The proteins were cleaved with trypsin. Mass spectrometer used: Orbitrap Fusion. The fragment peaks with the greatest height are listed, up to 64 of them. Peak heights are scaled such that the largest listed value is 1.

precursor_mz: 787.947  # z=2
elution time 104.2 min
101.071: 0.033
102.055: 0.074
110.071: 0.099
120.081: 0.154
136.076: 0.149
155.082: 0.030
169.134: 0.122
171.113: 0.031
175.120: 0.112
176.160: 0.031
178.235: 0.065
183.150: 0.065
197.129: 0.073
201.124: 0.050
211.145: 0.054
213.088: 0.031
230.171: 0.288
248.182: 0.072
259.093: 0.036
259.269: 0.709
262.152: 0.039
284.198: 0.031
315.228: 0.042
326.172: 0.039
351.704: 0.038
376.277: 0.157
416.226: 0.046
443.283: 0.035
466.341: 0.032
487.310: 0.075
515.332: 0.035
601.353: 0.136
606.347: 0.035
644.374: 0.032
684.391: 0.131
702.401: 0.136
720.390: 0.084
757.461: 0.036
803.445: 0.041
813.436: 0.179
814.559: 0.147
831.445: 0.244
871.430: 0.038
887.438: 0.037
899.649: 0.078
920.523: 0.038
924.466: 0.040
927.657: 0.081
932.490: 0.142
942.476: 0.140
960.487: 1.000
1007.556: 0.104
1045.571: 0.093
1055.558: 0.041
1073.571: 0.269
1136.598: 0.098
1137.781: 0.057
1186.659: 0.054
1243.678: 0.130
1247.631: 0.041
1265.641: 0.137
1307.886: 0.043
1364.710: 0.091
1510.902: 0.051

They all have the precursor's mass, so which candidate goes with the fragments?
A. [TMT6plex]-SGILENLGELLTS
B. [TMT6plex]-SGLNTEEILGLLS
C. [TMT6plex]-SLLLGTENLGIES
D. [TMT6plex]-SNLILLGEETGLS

B
Looking at matched b and y ions, we get 1 for A, 8 for B, 0 for C and 0 for D.

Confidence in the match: high
Peak labels: E immonium (102.055), y2-18 (201.124), intact tag (230.171), internal ILG (284.198), b3 (487.310), b4 (601.353), b5-18 (684.391), b5 (702.401), a6 (803.445), b6-18 (813.436), b6 (831.445), a7 (932.490), b7-18 (942.476), b7 (960.487), a8 (1045.571), b8-18 (1055.558), b8 (1073.571), b9 (1186.659), b10 (1243.678)